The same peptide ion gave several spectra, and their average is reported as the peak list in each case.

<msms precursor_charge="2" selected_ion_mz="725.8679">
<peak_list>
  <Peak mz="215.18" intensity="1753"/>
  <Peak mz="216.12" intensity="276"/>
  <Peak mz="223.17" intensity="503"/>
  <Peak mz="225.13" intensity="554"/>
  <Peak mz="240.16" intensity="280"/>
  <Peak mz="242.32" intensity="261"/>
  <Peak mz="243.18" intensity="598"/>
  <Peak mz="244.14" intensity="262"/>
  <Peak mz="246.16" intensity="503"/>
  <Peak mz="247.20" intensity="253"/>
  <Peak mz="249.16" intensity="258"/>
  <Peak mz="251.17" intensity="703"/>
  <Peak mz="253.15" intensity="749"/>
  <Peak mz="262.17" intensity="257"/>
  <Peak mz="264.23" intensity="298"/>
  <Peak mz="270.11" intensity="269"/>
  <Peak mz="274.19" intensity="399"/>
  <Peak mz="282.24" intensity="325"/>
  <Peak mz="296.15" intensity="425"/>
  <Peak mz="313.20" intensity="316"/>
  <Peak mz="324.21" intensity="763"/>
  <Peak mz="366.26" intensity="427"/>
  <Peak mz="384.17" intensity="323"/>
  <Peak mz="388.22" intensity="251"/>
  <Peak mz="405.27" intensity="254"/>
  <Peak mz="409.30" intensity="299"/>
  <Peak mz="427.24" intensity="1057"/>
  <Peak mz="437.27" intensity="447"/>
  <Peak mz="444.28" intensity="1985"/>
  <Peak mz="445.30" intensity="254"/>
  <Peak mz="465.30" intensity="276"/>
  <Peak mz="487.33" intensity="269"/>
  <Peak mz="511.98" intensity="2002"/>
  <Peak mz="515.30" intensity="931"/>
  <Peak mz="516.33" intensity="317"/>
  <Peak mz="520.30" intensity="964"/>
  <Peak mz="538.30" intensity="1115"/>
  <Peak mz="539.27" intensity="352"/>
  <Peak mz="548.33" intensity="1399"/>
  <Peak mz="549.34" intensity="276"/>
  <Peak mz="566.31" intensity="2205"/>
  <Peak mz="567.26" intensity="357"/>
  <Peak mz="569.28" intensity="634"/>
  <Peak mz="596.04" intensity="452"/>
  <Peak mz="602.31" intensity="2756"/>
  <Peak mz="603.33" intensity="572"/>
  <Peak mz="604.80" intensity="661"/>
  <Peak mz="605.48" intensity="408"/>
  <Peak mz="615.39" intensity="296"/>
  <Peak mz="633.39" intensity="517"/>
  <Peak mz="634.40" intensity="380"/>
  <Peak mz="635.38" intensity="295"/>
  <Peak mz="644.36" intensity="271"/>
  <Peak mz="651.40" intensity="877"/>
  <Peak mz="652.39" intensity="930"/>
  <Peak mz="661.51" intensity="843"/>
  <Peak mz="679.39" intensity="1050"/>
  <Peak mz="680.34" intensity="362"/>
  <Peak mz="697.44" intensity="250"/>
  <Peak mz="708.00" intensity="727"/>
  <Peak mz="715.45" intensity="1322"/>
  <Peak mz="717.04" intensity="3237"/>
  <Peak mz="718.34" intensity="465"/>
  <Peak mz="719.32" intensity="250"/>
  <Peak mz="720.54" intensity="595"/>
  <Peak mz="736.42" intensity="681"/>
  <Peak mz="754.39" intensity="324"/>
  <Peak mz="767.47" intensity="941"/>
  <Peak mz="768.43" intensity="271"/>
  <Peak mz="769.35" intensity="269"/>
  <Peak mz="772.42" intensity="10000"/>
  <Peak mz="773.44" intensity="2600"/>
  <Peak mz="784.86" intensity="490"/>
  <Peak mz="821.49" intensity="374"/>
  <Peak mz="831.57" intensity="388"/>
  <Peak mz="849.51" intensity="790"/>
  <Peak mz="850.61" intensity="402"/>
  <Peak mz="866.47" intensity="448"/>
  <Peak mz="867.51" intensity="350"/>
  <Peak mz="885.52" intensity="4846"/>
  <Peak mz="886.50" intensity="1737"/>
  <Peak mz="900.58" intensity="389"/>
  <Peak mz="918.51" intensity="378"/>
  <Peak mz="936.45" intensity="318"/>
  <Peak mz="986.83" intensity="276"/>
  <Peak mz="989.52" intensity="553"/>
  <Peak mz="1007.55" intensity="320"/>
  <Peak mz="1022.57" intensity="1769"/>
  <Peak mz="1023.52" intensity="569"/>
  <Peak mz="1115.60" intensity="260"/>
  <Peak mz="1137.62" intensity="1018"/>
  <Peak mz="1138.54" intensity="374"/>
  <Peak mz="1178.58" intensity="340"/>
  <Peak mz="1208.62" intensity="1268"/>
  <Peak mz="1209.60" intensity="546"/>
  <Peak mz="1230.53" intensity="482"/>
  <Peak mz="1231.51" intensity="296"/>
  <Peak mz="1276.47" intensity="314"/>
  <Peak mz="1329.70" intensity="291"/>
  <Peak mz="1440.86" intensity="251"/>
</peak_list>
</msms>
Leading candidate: EIADHLGLSAPGDR, probability 99%
Modified residues: none; Chemical formula: C61H99N19O22; Calculated mass: 1449.7212 Da; Intensity explained: 73%; Source protein: Bifunctional aldehyde-alcohol dehydrogenase AdhE (adhE, P0A9Q7)
Peaks accounted for: 215.18 = a2 | 225.13 = b2-H2O | 243.18 = b2 | 296.15 = b3-H2O | 427.24 = y4-NH3 | 444.28 = y4 | 445.30 = y4 13C | 511.98 = y10^2 | 515.30 = y5 | 516.33 = y5 13C | 538.30 = a5 | 548.33 = b5-H2O | 549.34 = b5-H2O 13C | 566.31 = b5 | 567.26 = b5 13C | 602.31 = y6 | 603.33 = y6 13C | 651.40 = a6 | 652.39 = y13-H2O^2 | 661.51 = y13^2 or b6-H2O | 679.39 = b6 | 680.34 = b6 13C | 697.44 = y7-H2O | 715.45 = y7 | 717.04 = parent-H2O^2 | 718.34 = b7-H2O | 719.32 = b7-H2O 13C | 736.42 = b7 | 754.39 = y8-H2O | 772.42 = y8 | 773.44 = y8 13C | 821.49 = a8 | 831.57 = b8-H2O | 849.51 = b8 | 850.61 = b8 13C | 885.52 = y9 | 886.50 = y9 13C | 918.51 = b9-H2O | 936.45 = b9 | 989.52 = b10-H2O | 1007.55 = b10 | 1022.57 = y10 | 1023.52 = y10 13C | 1137.62 = y11 | 1138.54 = y11 13C | 1208.62 = y12 | 1209.60 = y12 13C

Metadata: Sampled organism(s): Escherichia coli. Tandem mass spectra were obtained by HCD. Expect fragment mass errors of up to 0.5 m/z.